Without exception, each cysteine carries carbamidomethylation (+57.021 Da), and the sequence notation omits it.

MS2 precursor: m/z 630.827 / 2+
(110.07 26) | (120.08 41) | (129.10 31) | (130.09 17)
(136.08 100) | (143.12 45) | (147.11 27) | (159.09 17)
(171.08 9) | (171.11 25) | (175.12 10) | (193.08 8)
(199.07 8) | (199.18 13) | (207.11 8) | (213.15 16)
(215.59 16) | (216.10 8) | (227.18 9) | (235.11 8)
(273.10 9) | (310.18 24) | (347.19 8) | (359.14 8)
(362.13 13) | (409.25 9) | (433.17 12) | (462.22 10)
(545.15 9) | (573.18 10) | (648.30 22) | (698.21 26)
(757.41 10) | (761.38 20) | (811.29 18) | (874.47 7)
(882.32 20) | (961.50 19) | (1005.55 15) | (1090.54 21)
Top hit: AVESLLWDAEK [99%]
Modified residues: none; Bonds covered: 8 of 10; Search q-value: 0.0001; From protein: Trehalase (treh, A0A8M1PUG5); Organism: Danio rerio; Observed mass: 1259.639 Da; Order not fixed by the main ion series: A1-V2, A9-E10
Peak assignments:
(110.07 26) <unassigned> | (120.08 41) <unassigned> | (129.10 31) <y(1)-H2O> | (130.09 17) <y(1)-NH3>
(136.08 100) <unassigned> | (143.12 45) <a(2)> | (147.11 27) <y(1)> | (159.09 17) <imm. W>
(171.08 9) <unassigned> | (171.11 25) <b(2)> | (175.12 10) <unassigned> | (193.08 8) <unassigned>
(199.07 8) <unassigned> | (199.18 13) <unassigned> | (207.11 8) <unassigned> | (213.15 16) <unassigned>
(215.59 16) <unassigned> | (216.10 8) <unassigned> | (227.18 9) <unassigned> | (235.11 8) <unassigned>
(273.10 9) <unassigned> | (310.18 24) <unassigned> | (347.19 8) <y(3)> | (359.14 8) <unassigned>
(362.13 13) <unassigned> | (409.25 9) <unassigned> | (433.17 12) <unassigned> | (462.22 10) <y(4)>
(545.15 9) <unassigned> | (573.18 10) <unassigned> | (648.30 22) <y(5)> | (698.21 26) <unassigned>
(757.41 10) <unassigned> | (761.38 20) <y(6)> | (811.29 18) <unassigned> | (874.47 7) <y(7)>
(882.32 20) <unassigned> | (961.50 19) <y(8)> | (1005.55 15) <unassigned> | (1090.54 21) <y(9)>

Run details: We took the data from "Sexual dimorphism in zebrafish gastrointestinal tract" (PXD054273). Source species: Danio rerio. The sample: material: gastrointestinal tract. The protein sample was treated with trypsin for digestion. For these measurements the instrument was Q Exactive HF and fragmentation was done by HCD.